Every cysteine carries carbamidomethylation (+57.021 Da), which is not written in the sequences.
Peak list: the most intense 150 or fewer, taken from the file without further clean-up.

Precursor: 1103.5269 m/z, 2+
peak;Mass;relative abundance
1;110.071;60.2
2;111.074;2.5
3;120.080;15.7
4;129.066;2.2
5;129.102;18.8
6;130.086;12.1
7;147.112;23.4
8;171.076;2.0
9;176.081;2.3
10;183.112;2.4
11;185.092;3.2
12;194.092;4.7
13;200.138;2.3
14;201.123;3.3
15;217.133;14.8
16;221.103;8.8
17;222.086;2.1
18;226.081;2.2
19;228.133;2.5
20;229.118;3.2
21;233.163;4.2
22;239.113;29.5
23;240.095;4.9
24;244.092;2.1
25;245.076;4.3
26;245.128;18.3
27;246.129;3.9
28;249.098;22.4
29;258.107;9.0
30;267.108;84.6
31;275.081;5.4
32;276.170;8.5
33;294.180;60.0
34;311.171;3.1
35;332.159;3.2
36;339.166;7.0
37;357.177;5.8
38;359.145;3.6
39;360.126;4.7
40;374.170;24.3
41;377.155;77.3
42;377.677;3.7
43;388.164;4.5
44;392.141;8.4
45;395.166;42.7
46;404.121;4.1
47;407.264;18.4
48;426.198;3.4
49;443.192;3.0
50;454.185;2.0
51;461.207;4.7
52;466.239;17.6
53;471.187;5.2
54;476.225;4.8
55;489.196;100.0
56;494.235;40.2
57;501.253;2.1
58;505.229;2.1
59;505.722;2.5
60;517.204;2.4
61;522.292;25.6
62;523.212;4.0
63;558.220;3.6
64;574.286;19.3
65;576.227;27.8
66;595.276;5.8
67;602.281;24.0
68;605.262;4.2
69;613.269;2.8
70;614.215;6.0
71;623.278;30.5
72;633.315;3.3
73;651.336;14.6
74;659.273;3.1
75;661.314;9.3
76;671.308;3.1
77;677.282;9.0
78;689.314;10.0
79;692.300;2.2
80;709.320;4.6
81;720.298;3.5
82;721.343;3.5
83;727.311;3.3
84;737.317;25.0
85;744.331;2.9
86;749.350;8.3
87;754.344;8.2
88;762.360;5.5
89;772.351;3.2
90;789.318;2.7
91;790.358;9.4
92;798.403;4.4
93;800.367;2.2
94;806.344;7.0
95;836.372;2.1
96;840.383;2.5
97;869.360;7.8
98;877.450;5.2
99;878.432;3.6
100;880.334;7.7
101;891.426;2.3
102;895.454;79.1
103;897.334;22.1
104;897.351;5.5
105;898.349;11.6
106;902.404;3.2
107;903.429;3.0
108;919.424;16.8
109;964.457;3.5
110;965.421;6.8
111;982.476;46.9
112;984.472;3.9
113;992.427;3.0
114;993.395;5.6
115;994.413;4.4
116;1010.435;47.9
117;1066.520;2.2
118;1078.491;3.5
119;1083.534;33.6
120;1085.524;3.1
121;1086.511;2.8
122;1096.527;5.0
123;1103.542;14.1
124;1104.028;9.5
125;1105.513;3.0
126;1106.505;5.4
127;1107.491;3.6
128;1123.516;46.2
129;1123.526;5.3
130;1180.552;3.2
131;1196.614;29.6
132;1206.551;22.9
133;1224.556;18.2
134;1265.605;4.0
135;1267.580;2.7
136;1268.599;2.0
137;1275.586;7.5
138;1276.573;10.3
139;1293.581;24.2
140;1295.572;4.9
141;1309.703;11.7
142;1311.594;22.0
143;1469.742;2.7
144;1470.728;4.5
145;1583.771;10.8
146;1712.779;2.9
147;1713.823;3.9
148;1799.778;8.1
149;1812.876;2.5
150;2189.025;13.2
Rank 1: HEQVENCLLTSPFEDIFK (prob. 0.99)
Share of listed intensity explained: 75%
Backbone bonds with an ion: 16 of 17
Neutral mass: 2205.039 Da
Stretches of unproven order: H1-E2
Fragment assignments: 110.071 is Imm-H; 111.074 is Imm-H M+1; 120.080 is Imm-F; 129.102 is y1-H2O; 130.086 is y1-NH3; 147.112 is y1; 185.092 is internal-SP; 200.138 is internal-QV-CO; 201.123 is internal-VE-CO; 217.133 is internal-PF-CO; 226.081 is internal-EN-H2O; 228.133 is internal-QV; 229.118 is internal-VE; 239.113 is a2; 240.095 is internal-EQ-H2O; 244.092 is internal-EN; 245.076 is internal-ED; 245.128 is internal-PF; 246.129 is internal-PF M+1; 249.098 is b2-H2O; 258.107 is internal-EQ; 267.108 is b2; 275.081 is internal-NC; 276.170 is y2-H2O; 294.180 is y2; 332.159 is internal-SPF; 339.166 is internal-EQV-H2O; 357.177 is internal-EQV; 374.170 is internal-PFE; 377.155 is b3-H2O; 388.164 is internal-NCL; 395.166 is b3; 404.121 is internal-ENC; 407.264 is y3; 466.239 is a4; 476.225 is b4-H2O; 489.196 is internal-PFED; 494.235 is b4; 505.229 is internal-FEDI; 517.204 is internal-ENCL; 522.292 is y4; 602.281 is internal-PFEDI; 605.262 is b5-H2O; 623.278 is b5; 651.336 is y5; 709.320 is a6; 720.298 is b6-NH3; 737.317 is b6; 749.350 is internal-PFEDIF; 798.403 is y6; 869.360 is a7; 877.450 is y7-H2O; 878.432 is y7-NH3; 895.454 is y7; 897.351 is b7; 982.476 is y8; 992.427 is b8-H2O; 1010.435 is b8; 1083.534 is y9; 1105.513 is b9-H2O; 1123.516 is b9; 1196.614 is y10; 1206.551 is b10-H2O; 1224.556 is b10; 1293.581 is b11-H2O; 1309.703 is y11; 1311.594 is b11; 1469.742 is y12; 1583.771 is y13; 1799.778 is b15

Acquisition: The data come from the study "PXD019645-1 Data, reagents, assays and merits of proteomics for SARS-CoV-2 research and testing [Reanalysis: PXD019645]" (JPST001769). Enzyme: trypsin. MS instrument: Orbitrap Fusion Lumos.